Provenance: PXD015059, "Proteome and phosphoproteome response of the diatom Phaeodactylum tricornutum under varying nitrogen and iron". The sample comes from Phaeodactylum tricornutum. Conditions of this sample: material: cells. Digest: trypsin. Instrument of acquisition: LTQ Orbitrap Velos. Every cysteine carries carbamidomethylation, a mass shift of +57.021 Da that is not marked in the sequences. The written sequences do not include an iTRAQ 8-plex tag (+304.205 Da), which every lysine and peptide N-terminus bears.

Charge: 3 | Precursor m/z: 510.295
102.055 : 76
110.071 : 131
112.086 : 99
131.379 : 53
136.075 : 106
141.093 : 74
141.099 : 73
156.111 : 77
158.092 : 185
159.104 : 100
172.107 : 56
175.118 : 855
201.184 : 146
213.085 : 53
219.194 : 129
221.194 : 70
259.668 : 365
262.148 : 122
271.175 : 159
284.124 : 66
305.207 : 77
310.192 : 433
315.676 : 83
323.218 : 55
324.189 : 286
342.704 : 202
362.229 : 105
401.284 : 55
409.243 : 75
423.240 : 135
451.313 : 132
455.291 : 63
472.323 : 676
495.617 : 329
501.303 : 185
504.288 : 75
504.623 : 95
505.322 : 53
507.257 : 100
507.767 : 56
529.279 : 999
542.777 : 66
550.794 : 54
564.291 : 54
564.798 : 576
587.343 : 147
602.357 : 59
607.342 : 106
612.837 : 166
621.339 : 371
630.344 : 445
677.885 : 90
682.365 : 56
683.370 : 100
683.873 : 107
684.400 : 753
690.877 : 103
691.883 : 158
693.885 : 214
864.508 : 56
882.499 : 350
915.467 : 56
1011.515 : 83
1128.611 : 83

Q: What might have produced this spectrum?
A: GREPTPDALLR (prob. 99%)

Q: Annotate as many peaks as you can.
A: 529.28 [b7++], 175.12 [y1], 684.40 [y6], 472.32 [y4], 564.80 [b8++], 630.34 [b3-NH3], 621.34 [b9++], 259.67 [b2++], 882.50 [y8], 324.19 [b3++], 342.70 [y6++], 158.09 [y1-NH3], 501.30 [b2-NH3], 271.18 [y2-NH3], 587.34 [y5], 423.24 [b5++], 362.23 [b1], 112.09 [imm(R-NH3)], 504.62 [p-NH3+++], 677.89 [b10++], 315.68 [b3-NH3++], 102.06 [imm(E)], 504.29 [p-H2O+++], 284.12 [internal PDA], 455.29 [y4-NH3], 401.28 [y3], 213.09 [internal PD]

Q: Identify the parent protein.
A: oligopeptidase A (PHATRDRAFT_8670, B7FPG9), residues 711 to 721.

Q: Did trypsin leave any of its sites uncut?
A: 1: after R2.

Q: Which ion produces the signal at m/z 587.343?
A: That's y5 at m/z 587.343, in other words the last 5 residues (DALLR), charge 1+.